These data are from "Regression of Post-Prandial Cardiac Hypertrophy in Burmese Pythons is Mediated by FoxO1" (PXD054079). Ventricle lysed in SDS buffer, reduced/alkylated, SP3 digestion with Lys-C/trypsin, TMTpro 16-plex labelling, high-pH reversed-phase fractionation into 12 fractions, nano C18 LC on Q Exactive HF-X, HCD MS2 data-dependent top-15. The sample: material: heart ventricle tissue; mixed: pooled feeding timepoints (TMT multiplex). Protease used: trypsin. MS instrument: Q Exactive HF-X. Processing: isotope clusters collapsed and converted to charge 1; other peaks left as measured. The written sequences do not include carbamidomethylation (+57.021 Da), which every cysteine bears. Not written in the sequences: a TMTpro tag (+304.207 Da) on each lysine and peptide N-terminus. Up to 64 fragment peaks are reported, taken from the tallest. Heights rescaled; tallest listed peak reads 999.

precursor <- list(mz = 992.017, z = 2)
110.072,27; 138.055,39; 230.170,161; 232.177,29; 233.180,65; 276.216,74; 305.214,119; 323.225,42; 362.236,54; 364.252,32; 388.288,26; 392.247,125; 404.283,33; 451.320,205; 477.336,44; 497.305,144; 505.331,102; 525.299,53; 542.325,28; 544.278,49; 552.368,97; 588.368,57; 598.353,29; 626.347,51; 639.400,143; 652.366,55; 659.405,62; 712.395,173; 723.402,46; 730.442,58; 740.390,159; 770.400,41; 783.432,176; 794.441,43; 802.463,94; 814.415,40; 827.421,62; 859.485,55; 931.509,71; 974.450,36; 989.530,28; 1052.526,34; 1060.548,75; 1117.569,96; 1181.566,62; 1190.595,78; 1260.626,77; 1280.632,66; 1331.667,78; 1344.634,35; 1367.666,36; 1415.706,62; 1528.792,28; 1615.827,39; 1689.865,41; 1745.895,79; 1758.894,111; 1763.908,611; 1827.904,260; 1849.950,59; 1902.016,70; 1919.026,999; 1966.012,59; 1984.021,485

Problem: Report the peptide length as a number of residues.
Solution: Its length is 12 residues.

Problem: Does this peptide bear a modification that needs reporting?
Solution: Yes, this peptide has oxidation on M3.

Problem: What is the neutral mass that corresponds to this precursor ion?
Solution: First m/z − 1.00728, then × 2: 1982.019 Da.

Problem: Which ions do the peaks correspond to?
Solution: {"y_1": 451.320, "y_2": 552.368, "y_3": 639.400, "y_4": 802.463, "y_5": 931.509, "y_6": 1060.548, "y_8": 1260.626, "y_9": 1331.667, "b_1": 392.247, "b_2": 505.331, "b_3": 652.366, "b_4": 723.402, "b_5": 794.441, "b_7": 1052.526, "b_8": 1181.566, "b_9": 1344.634, "b_3-CH4SO": 588.368, "b_4-CH4SO": 659.405, "b_5-CH4SO": 730.442, "b_6-CH4SO": 859.485, "b_8-CH4SO": 1117.569, "b_9-CH4SO": 1280.632, "b_10-CH4SO": 1367.666, "a_1": 364.252, "a_2": 477.336, "cleaved tag": 305.214}

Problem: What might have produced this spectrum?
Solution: SLM[Oxidation]AAEEEYSTK
Est. probability: 99%

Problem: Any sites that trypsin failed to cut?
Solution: It has none.

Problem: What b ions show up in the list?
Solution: b1, b2, b3, b4, b5, b7, b8 and b9.

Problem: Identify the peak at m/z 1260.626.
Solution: What appears at m/z 1260.626 is y_8, namely the last 8 residues (AEEEYSTK), charge 1+.